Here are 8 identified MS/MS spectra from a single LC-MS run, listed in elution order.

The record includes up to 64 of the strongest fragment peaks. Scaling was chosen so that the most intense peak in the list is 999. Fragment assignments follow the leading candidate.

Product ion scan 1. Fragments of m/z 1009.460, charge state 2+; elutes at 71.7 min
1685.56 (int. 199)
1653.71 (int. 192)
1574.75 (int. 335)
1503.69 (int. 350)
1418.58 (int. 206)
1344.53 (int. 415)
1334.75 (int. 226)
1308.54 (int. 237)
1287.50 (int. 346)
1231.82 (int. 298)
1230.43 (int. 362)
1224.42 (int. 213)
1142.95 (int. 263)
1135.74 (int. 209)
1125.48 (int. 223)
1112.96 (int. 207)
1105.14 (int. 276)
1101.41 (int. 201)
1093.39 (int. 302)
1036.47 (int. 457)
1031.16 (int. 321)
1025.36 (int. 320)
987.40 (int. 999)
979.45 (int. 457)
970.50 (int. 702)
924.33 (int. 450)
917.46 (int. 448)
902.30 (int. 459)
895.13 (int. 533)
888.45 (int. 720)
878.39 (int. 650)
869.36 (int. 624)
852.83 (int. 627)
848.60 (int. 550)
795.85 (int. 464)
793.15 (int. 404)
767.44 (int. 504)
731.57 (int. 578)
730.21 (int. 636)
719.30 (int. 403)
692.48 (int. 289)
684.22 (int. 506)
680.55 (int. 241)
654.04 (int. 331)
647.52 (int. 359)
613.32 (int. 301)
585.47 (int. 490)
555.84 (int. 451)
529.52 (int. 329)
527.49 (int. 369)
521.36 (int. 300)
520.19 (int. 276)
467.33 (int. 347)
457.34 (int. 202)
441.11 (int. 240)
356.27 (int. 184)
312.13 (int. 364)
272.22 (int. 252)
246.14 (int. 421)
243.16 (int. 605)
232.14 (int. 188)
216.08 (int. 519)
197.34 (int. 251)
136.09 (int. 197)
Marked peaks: y2 +VK at 246.14 | y4 +NC[+57.0215] at 520.19 | y6 +PL at 730.21 | y8 +PC[+57.0215] at 987.40 | y9 +N at 1101.41 | y10 +E at 1230.43 | y12 +C[+57.0215]L at 1503.69 | y13 +A at 1574.75 | b2 +NT at 216.08 | b8 at 917.46
Rank 1: NTEVAC[+57.0215]LENPC[+57.0215]PLNC[+57.0215]VK - almost certain
Explained intensity: 19% | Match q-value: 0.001 | Species: Danio rerio

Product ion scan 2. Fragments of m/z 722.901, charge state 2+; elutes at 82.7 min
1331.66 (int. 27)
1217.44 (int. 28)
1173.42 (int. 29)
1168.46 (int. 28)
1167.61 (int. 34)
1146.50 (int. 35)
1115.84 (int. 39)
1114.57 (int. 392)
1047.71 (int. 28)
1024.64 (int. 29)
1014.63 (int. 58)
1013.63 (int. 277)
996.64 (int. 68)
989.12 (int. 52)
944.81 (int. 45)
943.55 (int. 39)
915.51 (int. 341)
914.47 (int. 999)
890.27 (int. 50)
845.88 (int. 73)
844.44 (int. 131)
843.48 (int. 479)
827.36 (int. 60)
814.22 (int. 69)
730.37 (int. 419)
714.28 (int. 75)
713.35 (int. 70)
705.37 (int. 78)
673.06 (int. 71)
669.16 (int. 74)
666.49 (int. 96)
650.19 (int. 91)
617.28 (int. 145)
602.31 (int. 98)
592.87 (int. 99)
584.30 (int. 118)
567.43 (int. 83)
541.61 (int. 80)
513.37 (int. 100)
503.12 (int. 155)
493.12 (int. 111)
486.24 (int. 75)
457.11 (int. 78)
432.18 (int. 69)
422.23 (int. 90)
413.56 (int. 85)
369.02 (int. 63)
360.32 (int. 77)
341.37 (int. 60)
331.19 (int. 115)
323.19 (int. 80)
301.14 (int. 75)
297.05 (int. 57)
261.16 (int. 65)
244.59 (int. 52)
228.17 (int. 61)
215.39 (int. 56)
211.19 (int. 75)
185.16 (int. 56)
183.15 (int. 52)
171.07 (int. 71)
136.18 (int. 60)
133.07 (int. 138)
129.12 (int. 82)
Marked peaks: y5 at 617.28 | y6 +L at 730.37 | y7 +L at 843.48 | y7(2+) at 422.23 | y8 +A at 914.47 | y9 +V at 1013.63 | y10 +T at 1114.57 | y12 +GC[+57.0215] at 1331.66 | y12(2+) at 666.49 | b2 +LG at 171.07 | b3 +C[+57.0215] at 331.19 | b4 +T at 432.18 | b6 +VA at 602.31 | y4-17 at 486.24 | y6-17 at 713.35 | b6-18 at 584.30 | y4 or a5 at 503.12 | y7+i at 844.44 | y8+i at 915.51 | y9+i at 1014.63
Rank 1: LGC[+57.0215]TVALLNTNIR - almost certain
Explained intensity: 60% | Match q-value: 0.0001 | Species: Danio rerio

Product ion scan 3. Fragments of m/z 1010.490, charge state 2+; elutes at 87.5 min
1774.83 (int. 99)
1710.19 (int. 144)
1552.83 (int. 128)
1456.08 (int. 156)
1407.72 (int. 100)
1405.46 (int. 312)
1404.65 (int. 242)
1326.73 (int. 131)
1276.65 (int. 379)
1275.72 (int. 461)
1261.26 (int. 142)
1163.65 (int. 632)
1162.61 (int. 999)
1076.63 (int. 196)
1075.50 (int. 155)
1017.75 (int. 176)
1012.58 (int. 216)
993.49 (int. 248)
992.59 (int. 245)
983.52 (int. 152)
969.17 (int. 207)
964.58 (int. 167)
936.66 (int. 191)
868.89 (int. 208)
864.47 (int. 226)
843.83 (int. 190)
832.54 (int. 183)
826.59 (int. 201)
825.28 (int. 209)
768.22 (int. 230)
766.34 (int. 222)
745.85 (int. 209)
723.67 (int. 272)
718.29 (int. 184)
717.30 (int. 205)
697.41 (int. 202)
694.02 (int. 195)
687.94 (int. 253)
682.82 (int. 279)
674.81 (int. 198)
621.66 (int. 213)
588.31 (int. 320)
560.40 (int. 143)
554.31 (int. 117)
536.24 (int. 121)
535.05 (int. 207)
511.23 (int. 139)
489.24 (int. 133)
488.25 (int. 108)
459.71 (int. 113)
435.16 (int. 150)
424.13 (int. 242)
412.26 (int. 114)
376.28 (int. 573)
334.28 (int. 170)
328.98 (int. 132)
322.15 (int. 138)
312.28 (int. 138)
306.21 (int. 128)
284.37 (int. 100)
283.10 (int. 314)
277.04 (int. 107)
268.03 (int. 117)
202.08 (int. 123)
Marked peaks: y3 +TQK at 376.28 | y4 +L at 489.24 | y5 +A at 560.40 | y8 +TGN at 832.54 | y10 +DQ at 1075.50 | y11 +S at 1162.61 | y12 +I at 1275.72 | y13 +E at 1404.65 | b3 +FYT at 412.26 | a2 at 283.10 | a5 at 588.31 | a6 at 717.30 | y11+i at 1163.65 | y12+i at 1276.65
Rank 1: FYTGFEISDQTGNALTQK - almost certain
Explained intensity: 35% | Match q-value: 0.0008 | Species: Danio rerio

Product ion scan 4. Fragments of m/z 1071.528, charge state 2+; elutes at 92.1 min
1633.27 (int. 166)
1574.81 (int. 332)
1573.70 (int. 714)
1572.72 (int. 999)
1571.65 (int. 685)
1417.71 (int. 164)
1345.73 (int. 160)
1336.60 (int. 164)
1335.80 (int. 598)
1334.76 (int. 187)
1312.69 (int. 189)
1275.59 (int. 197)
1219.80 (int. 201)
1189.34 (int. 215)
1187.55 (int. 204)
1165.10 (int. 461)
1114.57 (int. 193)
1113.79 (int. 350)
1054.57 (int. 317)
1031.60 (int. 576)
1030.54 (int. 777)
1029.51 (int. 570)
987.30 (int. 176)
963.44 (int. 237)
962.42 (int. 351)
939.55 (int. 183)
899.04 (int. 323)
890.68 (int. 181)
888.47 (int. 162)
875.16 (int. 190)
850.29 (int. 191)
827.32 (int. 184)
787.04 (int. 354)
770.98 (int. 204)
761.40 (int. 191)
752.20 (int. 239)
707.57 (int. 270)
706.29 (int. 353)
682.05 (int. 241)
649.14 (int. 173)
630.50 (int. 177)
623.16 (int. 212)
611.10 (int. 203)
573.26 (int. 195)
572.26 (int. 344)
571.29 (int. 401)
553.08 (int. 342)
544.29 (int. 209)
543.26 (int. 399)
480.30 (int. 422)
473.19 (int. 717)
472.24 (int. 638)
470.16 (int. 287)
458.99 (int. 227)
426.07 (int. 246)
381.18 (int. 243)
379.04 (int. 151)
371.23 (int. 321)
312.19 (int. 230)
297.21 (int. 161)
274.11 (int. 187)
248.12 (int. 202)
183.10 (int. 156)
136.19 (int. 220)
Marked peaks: y2 +TK at 248.12 | y6 at 706.29 | y9 +PPE at 1029.51 | y11 +GT at 1187.55 | y13 +AS at 1345.73 | y15 +PE at 1571.65 | b3 +TPI at 312.19 | b4 +C[+57.0215] at 472.24 | b5 +V at 571.29 | b8-18 at 850.29 | a5 at 543.26
Rank 1: TPIC[+57.0215]VPEASGTPPEIMDVTK - highly likely
Explained intensity: 21% | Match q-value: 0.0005 | Species: Danio rerio

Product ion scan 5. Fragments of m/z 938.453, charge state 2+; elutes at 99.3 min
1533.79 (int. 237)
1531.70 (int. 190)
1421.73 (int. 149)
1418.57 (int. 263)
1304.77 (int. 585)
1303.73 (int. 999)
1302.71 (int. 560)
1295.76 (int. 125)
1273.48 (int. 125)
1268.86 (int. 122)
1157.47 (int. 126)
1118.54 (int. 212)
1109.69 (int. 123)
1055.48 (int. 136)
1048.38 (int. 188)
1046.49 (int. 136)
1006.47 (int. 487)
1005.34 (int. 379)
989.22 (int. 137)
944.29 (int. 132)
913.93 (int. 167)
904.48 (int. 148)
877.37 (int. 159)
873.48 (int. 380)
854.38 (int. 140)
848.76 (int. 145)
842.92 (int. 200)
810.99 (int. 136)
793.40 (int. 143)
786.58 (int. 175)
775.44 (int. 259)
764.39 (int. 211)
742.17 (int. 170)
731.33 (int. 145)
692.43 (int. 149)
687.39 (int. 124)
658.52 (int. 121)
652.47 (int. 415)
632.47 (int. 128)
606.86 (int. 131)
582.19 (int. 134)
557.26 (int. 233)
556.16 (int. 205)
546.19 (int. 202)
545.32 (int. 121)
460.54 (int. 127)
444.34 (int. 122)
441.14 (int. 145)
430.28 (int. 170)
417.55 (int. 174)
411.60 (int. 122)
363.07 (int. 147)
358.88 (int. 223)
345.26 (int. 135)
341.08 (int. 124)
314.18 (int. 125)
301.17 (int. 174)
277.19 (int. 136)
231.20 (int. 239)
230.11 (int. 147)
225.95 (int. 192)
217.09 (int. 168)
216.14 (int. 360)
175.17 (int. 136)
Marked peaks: y4 at 430.28 | y5 +D at 545.32 | y7 +MV at 775.44 | y8 +E at 904.48 | y9 +T at 1005.34 | y10 +L at 1118.54 | y12 +PS at 1302.71 | y14 +ND at 1531.70 | b2 +NT at 216.14 | b3 +E at 345.26 | y3-17 at 314.18 | b4-18 at 441.14 | b5-18 at 556.16 | b5-17 at 557.26 | b8-17 at 854.38 | a5 at 546.19 | a13 at 1418.57
Rank 1: NTENDPSLTEMVDVAIK - almost certain
Explained intensity: 29% | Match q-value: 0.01 | Species: Danio rerio

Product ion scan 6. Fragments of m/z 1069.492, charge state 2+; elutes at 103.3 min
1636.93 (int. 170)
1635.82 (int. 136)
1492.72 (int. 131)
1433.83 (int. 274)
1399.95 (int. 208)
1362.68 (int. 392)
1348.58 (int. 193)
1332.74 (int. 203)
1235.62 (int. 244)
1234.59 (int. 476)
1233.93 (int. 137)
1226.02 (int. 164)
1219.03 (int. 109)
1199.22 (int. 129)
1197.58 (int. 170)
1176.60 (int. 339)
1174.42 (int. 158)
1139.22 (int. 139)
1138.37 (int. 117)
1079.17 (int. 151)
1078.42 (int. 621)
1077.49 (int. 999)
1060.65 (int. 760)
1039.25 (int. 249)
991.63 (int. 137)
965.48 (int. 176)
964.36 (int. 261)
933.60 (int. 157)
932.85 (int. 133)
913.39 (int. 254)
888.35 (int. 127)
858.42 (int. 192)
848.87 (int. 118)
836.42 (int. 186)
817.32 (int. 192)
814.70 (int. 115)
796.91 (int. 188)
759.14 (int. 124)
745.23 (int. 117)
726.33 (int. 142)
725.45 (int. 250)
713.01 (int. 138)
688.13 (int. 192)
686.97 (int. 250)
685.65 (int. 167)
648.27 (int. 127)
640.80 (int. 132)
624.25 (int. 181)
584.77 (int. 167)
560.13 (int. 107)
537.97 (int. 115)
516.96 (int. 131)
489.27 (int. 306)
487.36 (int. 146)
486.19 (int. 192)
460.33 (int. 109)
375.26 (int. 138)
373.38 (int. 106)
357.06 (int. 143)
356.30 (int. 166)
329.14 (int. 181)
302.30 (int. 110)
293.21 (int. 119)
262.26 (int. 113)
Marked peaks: y4 at 489.27 | y7 +FAE at 836.42 | y8 +Q at 964.36 | y9 +L at 1077.49 | y10 +V at 1176.60 | y11 +W at 1362.68 | y12 +A at 1433.83 | y14 +SD at 1635.82 | b11 at 1174.42 | b5-17 at 486.19 | a14 at 1492.72 | precursor-18(2+) at 1060.65 | y8+i at 965.48 | y9+i at 1078.42 | y14+i at 1636.93
Rank 1: QSSAESDAWVLQFAEAENR - highly likely
Explained intensity: 39% | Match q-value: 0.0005

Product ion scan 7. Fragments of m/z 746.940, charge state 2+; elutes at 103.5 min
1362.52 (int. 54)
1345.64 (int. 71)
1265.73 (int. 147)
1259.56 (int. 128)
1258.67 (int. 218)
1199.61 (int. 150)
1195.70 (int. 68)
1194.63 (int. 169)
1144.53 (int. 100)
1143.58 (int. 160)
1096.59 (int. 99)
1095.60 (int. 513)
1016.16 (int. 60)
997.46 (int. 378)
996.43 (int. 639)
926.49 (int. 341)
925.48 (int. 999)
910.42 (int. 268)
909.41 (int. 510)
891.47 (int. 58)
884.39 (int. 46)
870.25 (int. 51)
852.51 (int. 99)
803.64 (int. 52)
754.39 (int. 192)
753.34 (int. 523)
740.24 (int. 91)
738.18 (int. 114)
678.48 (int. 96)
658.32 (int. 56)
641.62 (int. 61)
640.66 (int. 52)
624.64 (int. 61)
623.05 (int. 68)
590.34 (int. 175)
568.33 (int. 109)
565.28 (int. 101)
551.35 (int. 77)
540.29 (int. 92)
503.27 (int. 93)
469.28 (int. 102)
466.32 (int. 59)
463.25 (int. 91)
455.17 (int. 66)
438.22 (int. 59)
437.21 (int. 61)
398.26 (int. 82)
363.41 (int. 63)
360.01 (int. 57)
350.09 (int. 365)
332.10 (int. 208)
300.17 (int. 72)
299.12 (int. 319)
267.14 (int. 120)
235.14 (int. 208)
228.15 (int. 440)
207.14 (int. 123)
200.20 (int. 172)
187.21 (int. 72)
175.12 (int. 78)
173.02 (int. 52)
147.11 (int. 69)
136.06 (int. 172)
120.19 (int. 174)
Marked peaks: y1 +K at 147.11 | y8 at 925.48 | y8(2+) at 463.25 | y10 +GL at 1095.60 | y11 +V at 1194.63 | y12 +A at 1265.73 | b2 +NL at 228.15 | b3 +A at 299.12 | b4 +V at 398.26 | b5 +G at 455.17 | b6 +L at 568.33 | b5-18 at 437.21 | b6-17 at 551.35 | a2 at 200.20 | a6 at 540.29 | precursor-18(2+) at 738.18 | y8+i at 926.49 | y10+i at 1096.59 | y11+i at 1195.70
Rank 1: NLAVGLPPIEQLTK - highly likely
Explained intensity: 38% | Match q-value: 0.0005 | Species: Danio rerio

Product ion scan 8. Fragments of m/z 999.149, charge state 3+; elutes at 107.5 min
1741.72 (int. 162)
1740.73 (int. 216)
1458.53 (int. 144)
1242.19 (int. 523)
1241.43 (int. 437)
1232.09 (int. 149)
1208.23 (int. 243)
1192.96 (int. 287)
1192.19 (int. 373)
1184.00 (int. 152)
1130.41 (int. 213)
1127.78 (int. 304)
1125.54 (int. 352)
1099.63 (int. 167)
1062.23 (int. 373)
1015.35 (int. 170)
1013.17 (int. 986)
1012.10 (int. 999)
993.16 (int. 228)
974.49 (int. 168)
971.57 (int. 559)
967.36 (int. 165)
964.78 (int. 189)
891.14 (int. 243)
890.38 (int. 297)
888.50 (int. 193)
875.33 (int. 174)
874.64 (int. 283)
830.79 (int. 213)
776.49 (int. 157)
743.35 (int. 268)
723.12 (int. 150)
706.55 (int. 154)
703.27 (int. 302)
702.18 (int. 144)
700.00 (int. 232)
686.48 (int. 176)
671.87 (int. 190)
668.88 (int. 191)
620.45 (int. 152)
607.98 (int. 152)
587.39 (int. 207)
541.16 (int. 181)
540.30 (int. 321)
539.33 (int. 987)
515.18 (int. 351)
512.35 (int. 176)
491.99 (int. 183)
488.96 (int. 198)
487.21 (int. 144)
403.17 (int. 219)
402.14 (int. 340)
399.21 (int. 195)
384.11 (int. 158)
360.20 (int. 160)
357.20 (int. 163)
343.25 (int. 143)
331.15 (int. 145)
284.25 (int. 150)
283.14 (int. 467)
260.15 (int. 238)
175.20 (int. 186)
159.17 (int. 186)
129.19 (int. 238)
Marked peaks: y1 +R at 175.20 | y5 at 539.33 | y8 +STY at 890.38 | y15 at 1740.73 | y18(2+) +PGK at 1012.10 | y22(2+) at 1241.43 | b3 +SGD at 260.15 | b4 +A at 331.15 | b5 +A at 402.14 | b6 +I at 515.18 | b8 +VE at 743.35 | b9 +M at 874.64 | y22-18(2+) at 1232.09 | b5-18 at 384.11 | a12 at 1099.63 | a6 or b10(2+) at 487.21 | y6 or y19-18(3+) at 702.18 | precursor-18(3+) at 993.16 | y5+i at 540.30 | y15+i at 1741.72
Rank 1: SGDAAIVEMVPGKPMC[+57.0215]VESFSTYPPLGR - highly likely
Explained intensity: 37% | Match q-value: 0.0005 | Species: Danio rerio

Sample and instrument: This one is from Danio rerio. Embryos dissociated with collagenase I; exosomes isolated from supernatant by ultracentrifugation; GFP-trap enrichment; nanoLC C18 100 min gradient on Orbitrap Fusion, HCD with ion trap MS2. Recorded for this sample: material: extracellular vesicles. Cleaved with trypsin. Fragmentation: HCD; instrument: LTQ Orbitrap. Fragment tolerance: 0.5 m/z.